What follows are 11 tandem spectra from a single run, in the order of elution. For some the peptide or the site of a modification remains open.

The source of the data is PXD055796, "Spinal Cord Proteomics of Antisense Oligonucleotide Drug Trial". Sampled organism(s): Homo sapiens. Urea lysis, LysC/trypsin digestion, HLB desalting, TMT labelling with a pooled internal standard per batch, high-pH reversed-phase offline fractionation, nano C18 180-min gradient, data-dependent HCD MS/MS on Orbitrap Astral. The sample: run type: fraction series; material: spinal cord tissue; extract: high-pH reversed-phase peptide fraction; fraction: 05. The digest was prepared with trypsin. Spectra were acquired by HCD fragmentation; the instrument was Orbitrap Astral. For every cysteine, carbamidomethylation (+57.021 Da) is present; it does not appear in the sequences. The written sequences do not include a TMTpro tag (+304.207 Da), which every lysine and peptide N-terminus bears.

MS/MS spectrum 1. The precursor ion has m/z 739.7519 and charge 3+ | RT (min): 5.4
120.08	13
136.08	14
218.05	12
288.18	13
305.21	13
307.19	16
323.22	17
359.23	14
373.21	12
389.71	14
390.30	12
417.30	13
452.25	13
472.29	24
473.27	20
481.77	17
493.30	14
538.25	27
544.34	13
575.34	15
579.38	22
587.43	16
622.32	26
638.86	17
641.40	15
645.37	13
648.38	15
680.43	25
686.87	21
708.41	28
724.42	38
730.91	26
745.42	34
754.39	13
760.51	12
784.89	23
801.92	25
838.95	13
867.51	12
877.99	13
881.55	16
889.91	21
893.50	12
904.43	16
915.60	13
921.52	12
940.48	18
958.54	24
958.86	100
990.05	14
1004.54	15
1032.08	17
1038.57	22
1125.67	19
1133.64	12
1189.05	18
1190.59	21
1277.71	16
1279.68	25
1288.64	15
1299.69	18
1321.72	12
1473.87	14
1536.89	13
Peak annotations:
mz,ion
579.38,y3
680.43,y4
575.34,b3
1133.64,b9
745.42,b5-18
305.21,cleaved tag
Peptide matches:
* GNVSTISGLSSQTTGAK picked at isotope +1 [0.65]
Measured neutral mass: 2216.234 Da (M+1 peak)

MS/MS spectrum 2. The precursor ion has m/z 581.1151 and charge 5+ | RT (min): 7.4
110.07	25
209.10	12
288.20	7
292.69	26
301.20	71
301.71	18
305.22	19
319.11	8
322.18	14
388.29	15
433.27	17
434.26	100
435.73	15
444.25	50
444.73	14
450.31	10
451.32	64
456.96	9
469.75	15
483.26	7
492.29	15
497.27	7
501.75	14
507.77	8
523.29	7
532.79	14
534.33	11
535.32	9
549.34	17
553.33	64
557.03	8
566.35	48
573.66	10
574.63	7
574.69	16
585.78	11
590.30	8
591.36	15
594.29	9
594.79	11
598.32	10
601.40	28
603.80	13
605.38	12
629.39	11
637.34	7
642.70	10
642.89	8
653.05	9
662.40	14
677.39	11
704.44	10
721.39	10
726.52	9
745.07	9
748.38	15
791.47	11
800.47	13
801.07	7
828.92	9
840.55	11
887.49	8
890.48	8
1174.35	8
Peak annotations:
mz,ion
451.32,y1
566.35,y2
497.27,y6^2+
433.27,b1
629.39,b3
800.47,b5
887.49,b6
677.39,y3-17
601.40,a3
319.11,int(CGT)
110.07,Imm-H
305.22,cleaved tag
Peptide matches:
* QT[Dehydrated]IGNSCGTIGLIHAVANNQDK [0.20]
* QTIGNS[Dehydrated]CGTIGLIHAVANNQDK [0.10]
The fragments leave the site open.
Measured neutral mass: 2900.539 Da

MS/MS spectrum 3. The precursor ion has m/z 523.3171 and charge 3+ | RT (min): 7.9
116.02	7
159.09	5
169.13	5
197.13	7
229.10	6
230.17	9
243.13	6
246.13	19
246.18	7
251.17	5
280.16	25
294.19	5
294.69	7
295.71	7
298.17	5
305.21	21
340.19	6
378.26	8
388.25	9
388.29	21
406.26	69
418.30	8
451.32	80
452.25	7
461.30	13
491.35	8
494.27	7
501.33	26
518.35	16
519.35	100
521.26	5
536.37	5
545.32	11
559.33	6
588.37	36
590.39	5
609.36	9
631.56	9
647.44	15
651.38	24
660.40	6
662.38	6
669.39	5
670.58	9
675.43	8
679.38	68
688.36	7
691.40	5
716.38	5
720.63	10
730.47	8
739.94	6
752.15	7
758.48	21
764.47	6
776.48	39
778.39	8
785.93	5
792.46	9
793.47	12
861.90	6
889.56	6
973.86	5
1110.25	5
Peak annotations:
mz,ion
451.32,y1
647.44,y3
776.48,y4
889.56,y5
406.26,b1
519.35,b2
679.38,b3
792.46,b4
758.48,y4-18
501.33,b2-18
378.26,a1
491.35,a2
651.38,a3
764.47,a4
169.13,int(T[Dehydrated]I-28)
197.13,int(T[Dehydrated]I)
243.13,int(IE)
305.21,cleaved tag
Peptide matches:
* TICIET[Dehydrated]IK [0.85]
Modifications: dehydration on T6
Share of listed intensity explained: 56%
Measured neutral mass: 1566.929 Da

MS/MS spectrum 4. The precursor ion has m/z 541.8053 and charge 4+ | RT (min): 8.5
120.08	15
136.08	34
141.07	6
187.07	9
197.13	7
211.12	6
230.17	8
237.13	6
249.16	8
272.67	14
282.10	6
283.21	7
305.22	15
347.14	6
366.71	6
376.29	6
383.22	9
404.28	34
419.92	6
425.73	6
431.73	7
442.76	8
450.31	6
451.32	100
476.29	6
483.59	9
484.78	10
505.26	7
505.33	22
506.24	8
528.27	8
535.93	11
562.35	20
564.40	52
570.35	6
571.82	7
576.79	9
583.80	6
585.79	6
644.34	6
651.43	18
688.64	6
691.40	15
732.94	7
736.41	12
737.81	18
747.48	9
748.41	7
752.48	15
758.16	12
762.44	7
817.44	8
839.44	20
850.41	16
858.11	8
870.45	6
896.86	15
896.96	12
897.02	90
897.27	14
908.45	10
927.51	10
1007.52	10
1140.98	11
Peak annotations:
mz,ion
451.32,y1
564.40,y2
651.43,y3
752.48,y4
404.28,b1
505.33,b2
562.35,b3
691.40,b4
748.41,b5
908.45,b6
1007.52,b7
376.29,a1
136.08,Imm-Y
305.22,cleaved tag
Peptide matches:
* VTGEGCVYLQTSLK picked at isotope +1 [0.99]
Modifications: only the fixed ones
Share of listed intensity explained: 41%
Measured neutral mass: 2163.192 Da (M+1 peak)

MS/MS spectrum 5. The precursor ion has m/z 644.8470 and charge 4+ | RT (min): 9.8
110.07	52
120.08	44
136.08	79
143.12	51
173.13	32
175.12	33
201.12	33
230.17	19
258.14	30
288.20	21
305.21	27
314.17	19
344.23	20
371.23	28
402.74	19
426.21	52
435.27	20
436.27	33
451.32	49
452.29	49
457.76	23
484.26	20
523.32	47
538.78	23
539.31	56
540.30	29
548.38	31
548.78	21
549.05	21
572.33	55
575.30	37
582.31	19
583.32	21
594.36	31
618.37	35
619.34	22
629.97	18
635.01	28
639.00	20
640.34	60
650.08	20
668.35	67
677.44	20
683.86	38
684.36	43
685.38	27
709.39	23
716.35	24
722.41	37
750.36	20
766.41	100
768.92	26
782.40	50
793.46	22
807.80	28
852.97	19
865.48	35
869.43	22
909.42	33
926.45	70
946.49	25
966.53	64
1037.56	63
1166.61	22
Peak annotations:
mz,ion
175.12,y1
288.20,y2
435.27,y3
572.33,y4
709.39,y5
766.41,y6
865.48,y7
966.53,y8
1037.56,y9
1166.61,y10
640.34,y11^2+
683.86,y12^2+
768.92,y14^2+
452.29,b1
539.31,b2
668.35,b3
782.40,b4
869.43,b5
926.45,b6
575.30,y10-17^2+
909.42,b6-17
173.13,int(IS-28)
201.12,int(IS)
258.14,int(SGL)
314.17,int(LEA)
110.07,Imm-H
120.08,Imm-F
305.21,cleaved tag
684.36,y12^2+ 13C
Peptide matches:
* FSENSGLGISLEATVGHHFIR picked at isotope +1 [0.99]
Modifications: only the fixed ones
Share of listed intensity explained: 55%
Measured neutral mass: 2575.359 Da (M+1 peak)

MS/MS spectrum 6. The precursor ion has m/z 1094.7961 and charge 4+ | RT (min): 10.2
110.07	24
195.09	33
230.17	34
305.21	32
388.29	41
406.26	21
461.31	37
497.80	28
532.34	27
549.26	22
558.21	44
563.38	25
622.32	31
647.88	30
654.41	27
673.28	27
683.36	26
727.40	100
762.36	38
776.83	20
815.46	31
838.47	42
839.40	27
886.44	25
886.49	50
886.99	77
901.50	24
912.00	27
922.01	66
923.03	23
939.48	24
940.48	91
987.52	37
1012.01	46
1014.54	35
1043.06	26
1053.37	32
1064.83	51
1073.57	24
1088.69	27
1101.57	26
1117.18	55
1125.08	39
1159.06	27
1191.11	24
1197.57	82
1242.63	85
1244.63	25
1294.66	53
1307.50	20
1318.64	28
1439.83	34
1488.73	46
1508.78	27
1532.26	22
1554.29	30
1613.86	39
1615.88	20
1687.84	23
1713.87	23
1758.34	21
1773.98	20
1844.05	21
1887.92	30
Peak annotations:
mz,ion
1242.63,y7
886.49,y9^2+
922.01,y10^2+
1043.06,y12^2+
1244.63,y15^2+
406.26,b1
727.40,b4
939.48,b6
305.21,cleaved tag
886.99,y9^2+ 13C
940.48,b6 13C
Peptide matches:
* TGYTPDITGTSCVDLNECNQAPKPCNFICK picked at isotope +3 [0.90]
Modifications: only the fixed ones
Share of listed intensity explained: 26%
Measured neutral mass: 4375.155 Da (M+3 peak)

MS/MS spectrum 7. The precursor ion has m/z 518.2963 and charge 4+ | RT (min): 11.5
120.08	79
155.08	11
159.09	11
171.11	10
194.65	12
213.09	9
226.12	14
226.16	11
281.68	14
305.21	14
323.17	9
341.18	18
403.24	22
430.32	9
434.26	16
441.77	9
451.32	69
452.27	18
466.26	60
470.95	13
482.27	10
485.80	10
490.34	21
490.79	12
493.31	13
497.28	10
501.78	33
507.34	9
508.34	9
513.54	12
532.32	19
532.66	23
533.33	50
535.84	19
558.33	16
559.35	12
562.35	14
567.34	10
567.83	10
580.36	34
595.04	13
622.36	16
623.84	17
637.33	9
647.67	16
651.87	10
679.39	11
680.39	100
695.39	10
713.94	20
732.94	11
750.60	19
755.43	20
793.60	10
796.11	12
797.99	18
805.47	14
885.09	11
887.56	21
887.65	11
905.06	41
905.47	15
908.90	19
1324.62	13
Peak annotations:
mz,ion
451.32,y1
226.16,y1^2+
580.36,y2
805.47,y5
403.24,y5^2+
695.39,y11^2+
434.26,b1
533.33,b2
680.39,b3
562.35,y2-18
281.68,y2-18^2+
513.54,p-18^4+
226.12,int(PGA)
341.18,int(PTAA)
120.08,Imm-F
305.21,cleaved tag
Peptide matches:
* EVFPTAALMPGAEK picked at isotope +1 [0.85]
Modifications: only the fixed ones
Share of listed intensity explained: 40%
Measured neutral mass: 2069.156 Da (M+1 peak)

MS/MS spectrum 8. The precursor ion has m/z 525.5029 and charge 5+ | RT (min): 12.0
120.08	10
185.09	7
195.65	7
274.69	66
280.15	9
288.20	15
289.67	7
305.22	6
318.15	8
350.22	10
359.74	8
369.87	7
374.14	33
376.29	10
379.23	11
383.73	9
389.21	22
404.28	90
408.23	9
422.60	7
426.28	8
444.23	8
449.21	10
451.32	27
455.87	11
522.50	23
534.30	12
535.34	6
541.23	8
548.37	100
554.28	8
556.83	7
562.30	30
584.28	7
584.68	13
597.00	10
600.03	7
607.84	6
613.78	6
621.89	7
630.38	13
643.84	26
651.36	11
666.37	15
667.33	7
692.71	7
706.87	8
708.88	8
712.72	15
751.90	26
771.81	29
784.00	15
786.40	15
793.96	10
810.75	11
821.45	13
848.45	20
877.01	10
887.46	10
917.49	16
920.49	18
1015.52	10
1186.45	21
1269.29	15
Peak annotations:
mz,ion
451.32,y1
548.37,y2
274.69,y2^2+
404.28,b1
630.38,b3
848.45,b5
917.49,b14^2+
376.29,a1
318.15,int(M[Oxidation]AV)
350.22,int(VHL)
374.14,int(PEM[Oxidation])
449.21,int(PDVH)
562.30,int(PDVHL)
305.22,cleaved tag
Peptide matches:
* VPEM[Oxidation]AVPDVHLPEVQLPK picked at isotope +1 [0.85]
Modifications: oxidation on M4
Share of listed intensity explained: 43%
Measured neutral mass: 2622.478 Da (M+1 peak)

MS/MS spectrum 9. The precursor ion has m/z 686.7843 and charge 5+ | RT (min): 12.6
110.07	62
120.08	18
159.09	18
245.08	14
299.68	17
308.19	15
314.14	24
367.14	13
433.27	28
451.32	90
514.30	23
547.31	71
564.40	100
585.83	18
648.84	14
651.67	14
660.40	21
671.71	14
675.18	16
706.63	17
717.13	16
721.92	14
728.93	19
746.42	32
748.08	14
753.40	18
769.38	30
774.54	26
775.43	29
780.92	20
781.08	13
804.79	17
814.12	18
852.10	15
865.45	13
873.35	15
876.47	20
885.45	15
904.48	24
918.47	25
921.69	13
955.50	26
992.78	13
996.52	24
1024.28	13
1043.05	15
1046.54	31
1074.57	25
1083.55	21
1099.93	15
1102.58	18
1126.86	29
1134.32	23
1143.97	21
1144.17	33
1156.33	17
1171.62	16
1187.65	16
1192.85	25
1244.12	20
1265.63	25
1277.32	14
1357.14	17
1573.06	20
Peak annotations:
mz,ion
451.32,y1
564.40,y2
774.54,y4
433.27,b1
547.31,b2
660.40,b3
775.43,b4
904.48,b5
1074.57,b7
1187.65,b8
1102.58,b17^2+
781.08,b18^3+
885.45,b21^3+
955.50,b23^3+
876.47,a5
110.07,Imm-H
120.08,Imm-F
Peptide matches:
* QNLDELGIGTYHNIAFIHPDTPIIK picked at isotope +2 [0.98]
Modifications: only the fixed ones
Share of listed intensity explained: 40%
Measured neutral mass: 3428.885 Da (M+2 peak)

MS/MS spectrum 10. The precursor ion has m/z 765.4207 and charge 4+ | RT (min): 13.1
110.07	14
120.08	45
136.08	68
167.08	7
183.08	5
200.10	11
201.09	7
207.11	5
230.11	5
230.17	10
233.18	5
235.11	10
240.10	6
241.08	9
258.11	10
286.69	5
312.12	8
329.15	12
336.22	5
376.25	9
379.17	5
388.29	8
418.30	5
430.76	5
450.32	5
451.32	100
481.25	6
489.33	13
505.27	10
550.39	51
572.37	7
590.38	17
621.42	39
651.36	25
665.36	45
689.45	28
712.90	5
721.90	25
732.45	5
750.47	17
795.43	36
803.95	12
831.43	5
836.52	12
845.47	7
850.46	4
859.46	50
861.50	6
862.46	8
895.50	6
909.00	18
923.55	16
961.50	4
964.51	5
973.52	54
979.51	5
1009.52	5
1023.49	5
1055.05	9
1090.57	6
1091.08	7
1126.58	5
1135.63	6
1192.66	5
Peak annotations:
mz,ion
451.32,y1
550.39,y2
621.42,y3
750.47,y4
376.25,b1
489.33,b2
590.38,b3
689.45,b4
836.52,b5
923.55,b6
1135.63,b8
1192.66,b9
665.36,b10^2+
721.90,b11^2+
795.43,b12^2+
859.46,b13^2+
909.00,b14^2+
973.52,b15^2+
1055.05,b16^2+
1090.57,b17^2+
732.45,y4-18
861.50,y5-17
430.76,y5-18^2+
572.37,b3-18
712.90,b11-18^2+
850.46,b13-18^2+
964.51,b15-18^2+
200.10,int(AQ)
207.11,int(FS-28)
230.11,int(QE-28)
235.11,int(FS)
240.10,int(QE-18)
258.11,int(QE)
329.15,int(AQE)
110.07,Imm-H
120.08,Imm-F
136.08,Imm-Y
Peptide matches:
* AITVFSPDGHLFQVEYAQEAVK picked at isotope +1 [0.99]
Modifications: only the fixed ones
Share of listed intensity explained: 80%
Measured neutral mass: 3057.654 Da (M+1 peak)

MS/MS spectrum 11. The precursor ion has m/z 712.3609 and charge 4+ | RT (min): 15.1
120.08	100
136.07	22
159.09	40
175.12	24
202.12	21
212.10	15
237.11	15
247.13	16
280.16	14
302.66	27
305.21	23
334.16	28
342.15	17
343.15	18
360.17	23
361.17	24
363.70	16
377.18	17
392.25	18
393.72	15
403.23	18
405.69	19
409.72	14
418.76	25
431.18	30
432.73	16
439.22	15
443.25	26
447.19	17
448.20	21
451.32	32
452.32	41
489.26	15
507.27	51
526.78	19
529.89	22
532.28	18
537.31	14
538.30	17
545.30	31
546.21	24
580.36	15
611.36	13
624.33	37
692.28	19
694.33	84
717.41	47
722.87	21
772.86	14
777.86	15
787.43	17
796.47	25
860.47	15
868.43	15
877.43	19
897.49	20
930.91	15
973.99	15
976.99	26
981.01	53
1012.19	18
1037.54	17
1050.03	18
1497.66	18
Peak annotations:
mz,ion
175.12,y1
403.23,y3
202.12,y3^2+
532.28,y4
392.25,b1
507.27,b2
717.41,b4
877.43,b5
489.26,b2-18
120.08,Imm-F
136.07,Imm-Y
159.09,Imm-W
305.21,cleaved tag
Peptide matches:
* SDPLCVLFLNTSGQQWYEVER picked at isotope +1 [0.80]
Measured neutral mass: 2845.414 Da (M+1 peak)